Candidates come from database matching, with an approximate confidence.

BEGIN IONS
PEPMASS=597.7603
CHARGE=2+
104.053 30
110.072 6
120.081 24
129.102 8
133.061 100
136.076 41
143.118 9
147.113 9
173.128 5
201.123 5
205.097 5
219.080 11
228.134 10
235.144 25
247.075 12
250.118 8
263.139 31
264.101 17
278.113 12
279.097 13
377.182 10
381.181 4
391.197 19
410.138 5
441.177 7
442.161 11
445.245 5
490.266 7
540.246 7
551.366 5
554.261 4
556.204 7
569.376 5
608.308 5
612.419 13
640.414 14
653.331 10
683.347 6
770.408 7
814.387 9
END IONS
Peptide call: VYINYYDMN [high, 99%]
PTMs: none; Molecular formula: C55H75N11O17S; Calculated mass: 1193.5063 Da; Mass error: -0.2 ppm; Backbone bonds with an ion: 5 of 8; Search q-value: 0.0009; Neutral mass: 1193.506 Da; Termini: one end was not made by the enzyme
Ion assignments:
y(1)	133.06
imm(Y)	136.08
b(2)	263.14
imm(M)	104.05
a(2)	235.14
YIN internal	391.20
y(2)	264.10
YD internal	279.10
y(2)-NH3	247.08
NY internal	278.11
YYD internal	442.16
IN internal	228.13
b(5)	653.33
NY-CO internal	250.12
b(4)	490.27
NYYD internal	556.20
NYY internal	441.18
YDM internal	410.14
YINY internal	554.26

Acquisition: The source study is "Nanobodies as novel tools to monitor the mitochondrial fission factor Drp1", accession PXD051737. Sample source (organism): Homo sapiens. Recorded for this sample: strain: U2OS; material: cell lysate pull-down (bound fraction); extract: nanotrap immunoprecipitation. Proteolysis: trypsin. MS/MS acquired on Q Exactive HF. The software merged each recognised isotope cluster into one peak at charge 1.